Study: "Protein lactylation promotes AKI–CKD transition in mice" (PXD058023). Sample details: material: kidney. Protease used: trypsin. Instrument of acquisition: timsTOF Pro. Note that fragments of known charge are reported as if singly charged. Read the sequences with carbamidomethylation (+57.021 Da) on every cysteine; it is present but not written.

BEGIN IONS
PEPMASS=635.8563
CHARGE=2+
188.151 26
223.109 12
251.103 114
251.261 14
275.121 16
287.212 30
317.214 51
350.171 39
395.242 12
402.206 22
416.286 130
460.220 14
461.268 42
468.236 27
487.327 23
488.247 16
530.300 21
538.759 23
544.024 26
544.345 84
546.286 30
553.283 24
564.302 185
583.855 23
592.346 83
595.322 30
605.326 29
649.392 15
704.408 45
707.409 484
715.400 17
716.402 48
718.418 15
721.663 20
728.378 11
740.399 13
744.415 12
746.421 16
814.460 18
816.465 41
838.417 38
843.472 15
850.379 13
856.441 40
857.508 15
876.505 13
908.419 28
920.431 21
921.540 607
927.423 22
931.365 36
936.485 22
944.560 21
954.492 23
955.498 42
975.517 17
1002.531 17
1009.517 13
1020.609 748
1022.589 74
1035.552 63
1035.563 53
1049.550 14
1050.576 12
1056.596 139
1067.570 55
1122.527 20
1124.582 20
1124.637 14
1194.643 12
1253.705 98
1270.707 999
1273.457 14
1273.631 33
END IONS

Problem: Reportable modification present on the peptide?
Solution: Affirmative: hydroxyisobutyrylation on K4.

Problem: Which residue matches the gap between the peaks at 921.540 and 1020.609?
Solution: The step is 99.069; valine (V) has residue mass 99.068 and matches it.

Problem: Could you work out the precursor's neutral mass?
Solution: 1269.698 Da, calculated as (m/z − 1.00728) × 2.

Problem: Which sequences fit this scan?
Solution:
1. SYVK[hydroxyisobutyryl]YQVIGK | 90%

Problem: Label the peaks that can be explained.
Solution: a2+ at 223.109 | b2+ at 251.103 | y3+ at 317.214 | b3+ at 350.171 | y4+ at 416.286 | y5+ at 544.345 | b4+ at 564.302 | VK[hydroxyisobutyryl]YQ internal at 605.326 | y6+ at 707.409 | y7+ at 921.540 | b7-H2O+ at 936.485 | b7+ at 954.492 | y8+ at 1020.609 | b8+ at 1067.570 | prec+ at 1270.707

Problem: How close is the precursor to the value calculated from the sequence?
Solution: Theoretical m/z 635.8557; mass error +0.9 ppm.

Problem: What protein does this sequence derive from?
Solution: Endonuclease G, mitochondrial (Endog, O08600), residues 208 to 217.

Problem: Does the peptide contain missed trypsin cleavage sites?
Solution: Count: 0.

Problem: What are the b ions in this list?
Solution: b2, b3, b4, b7 and b8.